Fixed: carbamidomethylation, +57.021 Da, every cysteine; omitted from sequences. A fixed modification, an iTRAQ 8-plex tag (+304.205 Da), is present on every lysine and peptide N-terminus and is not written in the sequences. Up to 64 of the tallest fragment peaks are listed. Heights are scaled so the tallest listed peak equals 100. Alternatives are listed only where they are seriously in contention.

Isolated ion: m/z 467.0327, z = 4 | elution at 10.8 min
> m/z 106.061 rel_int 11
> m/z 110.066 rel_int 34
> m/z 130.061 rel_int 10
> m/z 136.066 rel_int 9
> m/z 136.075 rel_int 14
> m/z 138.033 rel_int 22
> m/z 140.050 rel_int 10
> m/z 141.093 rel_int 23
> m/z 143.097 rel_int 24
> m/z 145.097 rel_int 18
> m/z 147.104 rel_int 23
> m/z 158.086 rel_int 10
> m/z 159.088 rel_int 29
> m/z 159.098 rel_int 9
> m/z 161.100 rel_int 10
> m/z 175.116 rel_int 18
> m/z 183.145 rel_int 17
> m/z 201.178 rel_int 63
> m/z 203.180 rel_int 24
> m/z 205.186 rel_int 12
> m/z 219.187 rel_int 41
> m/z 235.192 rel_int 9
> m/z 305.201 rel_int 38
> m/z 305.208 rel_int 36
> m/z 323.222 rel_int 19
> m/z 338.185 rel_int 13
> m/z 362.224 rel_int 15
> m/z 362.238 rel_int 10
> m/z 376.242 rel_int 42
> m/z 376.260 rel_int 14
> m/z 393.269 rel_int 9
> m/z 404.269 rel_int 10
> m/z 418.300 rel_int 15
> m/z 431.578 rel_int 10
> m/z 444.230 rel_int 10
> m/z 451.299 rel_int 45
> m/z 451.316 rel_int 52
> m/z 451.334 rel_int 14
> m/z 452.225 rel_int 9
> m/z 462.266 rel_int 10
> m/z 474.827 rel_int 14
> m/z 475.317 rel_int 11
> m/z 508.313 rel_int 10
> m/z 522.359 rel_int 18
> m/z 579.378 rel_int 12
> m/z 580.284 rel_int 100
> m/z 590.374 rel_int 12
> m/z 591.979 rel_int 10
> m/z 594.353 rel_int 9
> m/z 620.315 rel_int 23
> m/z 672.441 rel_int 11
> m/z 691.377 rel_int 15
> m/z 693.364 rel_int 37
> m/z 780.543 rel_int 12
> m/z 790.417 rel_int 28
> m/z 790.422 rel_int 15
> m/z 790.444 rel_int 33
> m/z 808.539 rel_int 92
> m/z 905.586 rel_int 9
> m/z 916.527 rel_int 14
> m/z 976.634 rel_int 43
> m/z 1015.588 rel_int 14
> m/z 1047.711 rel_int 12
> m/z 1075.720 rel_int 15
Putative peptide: AKPAVPLGANYR
Confidence: firm
Elemental formula: C71[13C]14H141N23[15N]2O21 | Theoretical neutral mass: 1864.1144 Da | Share of listed intensity explained: 28% | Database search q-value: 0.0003 | Order not fixed by the main ion series: A1-K2, G8-A9
Peak labels: 136.08 (immonium Y), 175.12 (y1), 338.19 (y2), 452.23 (y3), 580.28 (y5), 693.36 (y6), 780.54 (a2), 790.42 (y7), 808.54 (b2), 905.59 (b3), 976.63 (b4), 1047.71 (a5), 1075.72 (b5)

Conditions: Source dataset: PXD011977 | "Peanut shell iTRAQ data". Organism(s): Arachis hypogaea. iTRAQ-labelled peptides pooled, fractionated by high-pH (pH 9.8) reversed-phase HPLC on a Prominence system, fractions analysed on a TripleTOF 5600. The sample: run type: fraction series; material: shell; extract: high-pH reversed-phase peptide fraction; itraq channels: mixed treatment conditions. Proteins were proteolysed with trypsin. Instrument for these spectra: TripleTOF 5600.